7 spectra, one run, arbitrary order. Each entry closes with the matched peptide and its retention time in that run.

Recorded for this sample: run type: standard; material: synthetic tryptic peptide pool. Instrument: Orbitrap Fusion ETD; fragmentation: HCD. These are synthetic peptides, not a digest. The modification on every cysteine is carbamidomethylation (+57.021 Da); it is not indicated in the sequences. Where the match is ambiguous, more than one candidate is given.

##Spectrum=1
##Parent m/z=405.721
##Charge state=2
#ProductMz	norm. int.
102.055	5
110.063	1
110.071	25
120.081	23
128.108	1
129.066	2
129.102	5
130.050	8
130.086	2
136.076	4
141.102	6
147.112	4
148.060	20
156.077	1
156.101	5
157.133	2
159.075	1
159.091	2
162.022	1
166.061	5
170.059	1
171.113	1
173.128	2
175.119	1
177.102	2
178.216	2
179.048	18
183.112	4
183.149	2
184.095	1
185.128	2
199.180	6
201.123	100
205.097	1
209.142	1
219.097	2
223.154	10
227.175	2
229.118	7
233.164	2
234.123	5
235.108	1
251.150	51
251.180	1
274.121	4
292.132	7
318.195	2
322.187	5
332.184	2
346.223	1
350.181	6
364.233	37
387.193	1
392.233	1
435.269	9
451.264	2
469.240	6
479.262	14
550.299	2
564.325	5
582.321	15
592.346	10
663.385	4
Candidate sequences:
1. DILHLAE 0.99
Fragment matches: 102.055 -> E immonium; 110.071 -> H immonium; 130.050 -> y1-H2O; 148.060 -> y1; 157.133 -> int(LA-CO); 185.128 -> int(LA); 199.180 -> int(IL-CO); 201.123 -> a2; 219.097 -> y2; 223.154 -> int(LH-CO); 227.175 -> int(IL); 229.118 -> b2; 251.150 -> int(LH); 322.187 -> int(HLA); 332.184 -> y3; 364.233 -> int(ILH); 435.269 -> int(LHLA); 451.264 -> a4; 469.240 -> y4; 479.262 -> b4; 582.321 -> y5; 592.346 -> b5; 663.385 -> b6
RT: 39.4 min

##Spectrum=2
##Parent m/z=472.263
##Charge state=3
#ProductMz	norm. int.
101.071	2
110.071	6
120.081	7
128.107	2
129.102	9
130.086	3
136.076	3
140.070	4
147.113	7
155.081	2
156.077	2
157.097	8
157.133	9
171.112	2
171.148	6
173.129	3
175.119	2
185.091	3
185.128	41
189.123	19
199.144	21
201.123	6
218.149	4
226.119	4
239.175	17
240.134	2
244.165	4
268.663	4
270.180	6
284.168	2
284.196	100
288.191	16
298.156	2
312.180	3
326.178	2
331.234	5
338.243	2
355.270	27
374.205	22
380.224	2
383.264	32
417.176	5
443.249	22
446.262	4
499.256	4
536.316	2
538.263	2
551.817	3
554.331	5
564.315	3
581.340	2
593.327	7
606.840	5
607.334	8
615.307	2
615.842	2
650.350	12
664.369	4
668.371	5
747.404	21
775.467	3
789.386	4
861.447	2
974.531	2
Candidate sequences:
1. SPQKLNPGFDLAK 0.99
Fragment matches: 101.071 -> Q immonium; 120.081 -> F immonium; 129.102 -> y1-H2O; 130.086 -> y1-NH3; 147.113 -> y1; 157.097 -> a2; 185.091 -> b2; 201.123 -> y2-NH3; 218.149 -> y2; 268.663 -> b5-H2O²⁺; 326.178 -> b6-NH3²⁺; 331.234 -> y3; 374.205 -> y7²⁺; 417.176 -> int(PGFD); 443.249 -> y12³⁺; 446.262 -> y4; 536.316 -> b5-H2O; 551.817 -> y10²⁺; 554.331 -> b5; 581.340 -> int(PQKLN); 593.327 -> y5; 606.840 -> y11-H2O²⁺; 607.334 -> y11-NH3²⁺; 615.842 -> y11²⁺; 650.350 -> y6; 664.369 -> y12²⁺; 668.371 -> b6; 747.404 -> y7; 861.447 -> y8; 974.531 -> y9
RT: 29.6 min

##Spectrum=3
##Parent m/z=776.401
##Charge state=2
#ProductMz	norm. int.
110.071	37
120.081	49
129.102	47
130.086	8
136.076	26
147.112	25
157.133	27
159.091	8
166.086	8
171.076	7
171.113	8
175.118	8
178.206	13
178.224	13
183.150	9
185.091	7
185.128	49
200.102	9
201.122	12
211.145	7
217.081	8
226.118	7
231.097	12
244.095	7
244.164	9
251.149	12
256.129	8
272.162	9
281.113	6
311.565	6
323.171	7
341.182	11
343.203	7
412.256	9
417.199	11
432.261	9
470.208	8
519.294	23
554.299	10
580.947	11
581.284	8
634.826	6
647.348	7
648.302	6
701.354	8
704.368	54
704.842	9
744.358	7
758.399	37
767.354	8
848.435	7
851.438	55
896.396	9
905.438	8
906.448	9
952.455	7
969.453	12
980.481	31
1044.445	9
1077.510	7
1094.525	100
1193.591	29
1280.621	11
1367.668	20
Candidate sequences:
1. LASSVNEFGQSWVK 0.90
Fragment matches: 120.081 -> F immonium; 129.102 -> y1-H2O; 130.086 -> y1-NH3; 147.112 -> y1; 157.133 -> a2; 159.091 -> W immonium; 185.128 -> b2; 244.095 -> int(NE); 244.164 -> a3; 272.162 -> b3; 341.182 -> b4-H2O; 432.261 -> y3; 519.294 -> y4; 554.299 -> b6-H2O; 647.348 -> y5; 701.354 -> b7; 704.368 -> y6; 851.438 -> y7; 905.438 -> b9; 980.481 -> y8; 1077.510 -> y9-NH3; 1094.525 -> y9; 1193.591 -> y10; 1280.621 -> y11; 1367.668 -> y12
RT: 37.7 min

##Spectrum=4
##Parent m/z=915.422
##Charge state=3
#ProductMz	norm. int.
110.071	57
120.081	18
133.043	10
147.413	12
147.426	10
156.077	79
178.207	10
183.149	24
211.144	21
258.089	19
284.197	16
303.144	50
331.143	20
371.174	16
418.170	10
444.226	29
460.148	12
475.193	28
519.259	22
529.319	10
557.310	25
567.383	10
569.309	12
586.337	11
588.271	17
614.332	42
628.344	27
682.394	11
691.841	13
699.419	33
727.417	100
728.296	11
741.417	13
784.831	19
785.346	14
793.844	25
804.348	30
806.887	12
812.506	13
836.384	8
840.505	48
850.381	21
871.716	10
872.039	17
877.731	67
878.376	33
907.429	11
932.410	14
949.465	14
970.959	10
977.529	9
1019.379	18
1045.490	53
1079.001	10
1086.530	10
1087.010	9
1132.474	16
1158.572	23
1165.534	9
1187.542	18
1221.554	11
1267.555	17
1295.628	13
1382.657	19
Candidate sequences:
1. LPCSDNCTALMVSHILQSELGDFH 0.99
Fragment matches: 110.071 -> H immonium; 120.081 -> F immonium; 133.043 -> C(cam) immonium; 156.077 -> y1; 183.149 -> a2; 211.144 -> b2; 258.089 -> int(PC); 303.144 -> y2; 371.174 -> b3; 418.170 -> y3; 460.148 -> int(PCSD); 475.193 -> y4; 588.271 -> y5; 691.841 -> y12²⁺; 784.831 -> b14-H2O²⁺; 785.346 -> b14-H2O²⁺ iso1; 793.844 -> b14²⁺; 804.348 -> y7; 806.887 -> y14²⁺; 850.381 -> b15²⁺; 877.731 -> y23³⁺; 932.410 -> y8; 949.465 -> y17²⁺; 970.959 -> b17²⁺; 1019.379 -> b9; 1045.490 -> y9; 1079.001 -> b19²⁺; 1132.474 -> b10; 1158.572 -> y10; 1187.542 -> y21²⁺; 1221.554 -> b22²⁺; 1267.555 -> y22²⁺; 1295.628 -> y11; 1382.657 -> y12
RT: 56.1 min

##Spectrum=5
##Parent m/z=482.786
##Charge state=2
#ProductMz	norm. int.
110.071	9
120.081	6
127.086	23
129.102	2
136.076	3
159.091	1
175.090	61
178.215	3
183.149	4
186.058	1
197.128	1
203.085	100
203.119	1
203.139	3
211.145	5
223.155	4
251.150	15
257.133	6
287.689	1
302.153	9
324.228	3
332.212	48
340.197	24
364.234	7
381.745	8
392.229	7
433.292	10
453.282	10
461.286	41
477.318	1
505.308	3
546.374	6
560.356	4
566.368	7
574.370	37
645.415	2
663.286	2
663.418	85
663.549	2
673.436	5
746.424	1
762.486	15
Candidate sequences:
1. AMVPLLHIA 0.99
Fragment matches: 110.071 -> H immonium; 175.090 -> a2; 183.149 -> int(PL-CO); 197.128 -> int(VP); 203.085 -> b2; 203.139 -> y2; 211.145 -> int(PL); 223.155 -> int(LH-CO); 251.150 -> int(LH); 302.153 -> b3; 324.228 -> int(PLL); 332.212 -> y6²⁺; 340.197 -> y3; 364.234 -> int(LLH); 381.745 -> y7²⁺; 453.282 -> y4; 461.286 -> int(PLLH); 477.318 -> int(LLHI); 566.368 -> y5; 574.370 -> int(PLLHI); 663.418 -> y6; 762.486 -> y7
RT: 46.5 min

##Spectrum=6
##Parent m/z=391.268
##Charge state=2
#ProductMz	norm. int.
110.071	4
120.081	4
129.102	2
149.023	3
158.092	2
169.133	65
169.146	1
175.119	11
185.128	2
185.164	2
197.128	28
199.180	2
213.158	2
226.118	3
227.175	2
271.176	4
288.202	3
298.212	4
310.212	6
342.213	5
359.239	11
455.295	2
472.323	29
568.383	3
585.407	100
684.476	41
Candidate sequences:
1. PVLLALR 0.99
Fragment matches: 158.092 -> y1-NH3; 169.133 -> a2; 175.119 -> y1; 185.128 -> int(LA); 185.164 -> int(VL-CO); 197.128 -> b2; 199.180 -> int(LL-CO); 213.158 -> int(VL); 227.175 -> int(LL); 271.176 -> y2-NH3; 288.202 -> y2; 298.212 -> int(LLA); 310.212 -> b3; 342.213 -> y3-NH3; 359.239 -> y3; 455.295 -> y4-NH3; 472.323 -> y4; 568.383 -> y5-NH3; 585.407 -> y5; 684.476 -> y6
RT: 38.8 min

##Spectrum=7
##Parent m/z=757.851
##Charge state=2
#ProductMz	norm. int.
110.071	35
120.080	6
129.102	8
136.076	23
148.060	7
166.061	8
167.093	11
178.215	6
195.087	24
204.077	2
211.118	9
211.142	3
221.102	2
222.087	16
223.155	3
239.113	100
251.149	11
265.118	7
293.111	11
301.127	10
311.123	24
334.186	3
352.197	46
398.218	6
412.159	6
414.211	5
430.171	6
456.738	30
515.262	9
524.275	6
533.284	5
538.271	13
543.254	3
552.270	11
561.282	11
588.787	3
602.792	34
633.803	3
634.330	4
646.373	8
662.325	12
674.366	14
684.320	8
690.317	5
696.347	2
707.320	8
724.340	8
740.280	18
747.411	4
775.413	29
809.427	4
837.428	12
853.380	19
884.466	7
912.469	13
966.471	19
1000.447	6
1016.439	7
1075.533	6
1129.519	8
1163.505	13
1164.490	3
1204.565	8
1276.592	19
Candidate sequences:
1. THLYFLHYEYE 0.99
Fragment matches: 110.071 -> H immonium; 120.080 -> F immonium; 136.076 -> Y immonium; 148.060 -> y1; 211.118 -> a2; 221.102 -> b2-H2O; 223.155 -> int(HL-CO); 239.113 -> b2; 251.149 -> int(HL); 293.111 -> y2-H2O; 301.127 -> int(HY); 311.123 -> y2; 334.186 -> b3-H2O; 352.197 -> b3; 398.218 -> int(FLH); 412.159 -> int(HYE-H2O); 414.211 -> int(HLY); 430.171 -> int(HYE); 456.738 -> b7²⁺; 515.262 -> b4; 538.271 -> b8²⁺; 543.254 -> int(LHYE); 561.282 -> int(HLYF); 602.792 -> b9²⁺; 634.330 -> a5; 662.325 -> b5; 684.320 -> b10²⁺; 707.320 -> y10²⁺; 740.280 -> y5; 747.411 -> a6; 775.413 -> b6; 853.380 -> y6; 884.466 -> a7; 912.469 -> b7; 1000.447 -> y7; 1075.533 -> b8; 1163.505 -> y8; 1164.490 -> y8 iso1; 1204.565 -> b9; 1276.592 -> y9
RT: 38.5 min